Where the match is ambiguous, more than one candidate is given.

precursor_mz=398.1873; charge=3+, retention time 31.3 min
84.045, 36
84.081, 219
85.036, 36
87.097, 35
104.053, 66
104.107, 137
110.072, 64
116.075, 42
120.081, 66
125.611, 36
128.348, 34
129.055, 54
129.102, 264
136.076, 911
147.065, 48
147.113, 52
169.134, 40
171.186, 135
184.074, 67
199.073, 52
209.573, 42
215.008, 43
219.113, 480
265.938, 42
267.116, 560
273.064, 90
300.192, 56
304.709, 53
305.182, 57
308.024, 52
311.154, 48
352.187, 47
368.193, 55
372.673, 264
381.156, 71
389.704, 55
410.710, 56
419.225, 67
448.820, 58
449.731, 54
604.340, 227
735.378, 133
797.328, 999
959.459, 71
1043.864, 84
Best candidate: YMYMGKNTGK [0.99]
Calculated monoisotopic mass: 1191.5417 Da
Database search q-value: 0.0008
Neutral mass: 1191.540 Da
Stretches of unproven order: Y1-M2, G5-K6, T8-G9
Fragment annotation:
147.113	y1
305.182	y3
419.225	y4
604.340	y6
735.378	y7
368.193	y7²⁺
449.731	y8²⁺
129.102	y1-H2O
267.116	a2
84.081	immonium K-NH3
104.053	immonium M
136.076	immonium Y

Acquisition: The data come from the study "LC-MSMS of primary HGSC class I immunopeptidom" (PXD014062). The biological source of the sample is Homo sapiens. Experimental condition: material: ovarian tumor tissue; clinical group: high-grade serous ovarian carcinoma; extract: MHC class I immunoprecipitated peptides (W6/32). Peptides analyzed as is, no protease digest. Data were collected on Q Exactive HF.